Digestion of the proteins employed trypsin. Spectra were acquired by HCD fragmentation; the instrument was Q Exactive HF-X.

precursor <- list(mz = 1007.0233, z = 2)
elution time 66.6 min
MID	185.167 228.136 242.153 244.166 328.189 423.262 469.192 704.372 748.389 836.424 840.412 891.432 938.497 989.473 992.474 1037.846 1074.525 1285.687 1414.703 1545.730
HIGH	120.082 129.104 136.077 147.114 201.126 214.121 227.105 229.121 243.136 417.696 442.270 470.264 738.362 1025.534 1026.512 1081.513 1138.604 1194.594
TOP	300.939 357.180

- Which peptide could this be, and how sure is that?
  LENLEEFLSVTTEFDVK
Conf.: high, 99%

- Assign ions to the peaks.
  120.082 = immonium F | 129.104 = y1-H2O | 147.114 = y1 | 243.136 = b2 | 357.180 = b3 | 442.270 = a4 | 470.264 = b4 | 738.362 = y6 | 938.497 = y8 | 1025.534 = y9 | 1138.604 = y10 | 1285.687 = y11 | 1414.703 = y12

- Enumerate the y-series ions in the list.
  y1, y6, y8, y9, y10, y11 and y12.

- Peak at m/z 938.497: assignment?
  m/z 938.497 is identified as y8, representing the last 8 residues (VTTEFDVK), charge 1+.

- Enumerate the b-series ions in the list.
  b2, b3 and b4.

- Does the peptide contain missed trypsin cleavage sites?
  None were missed.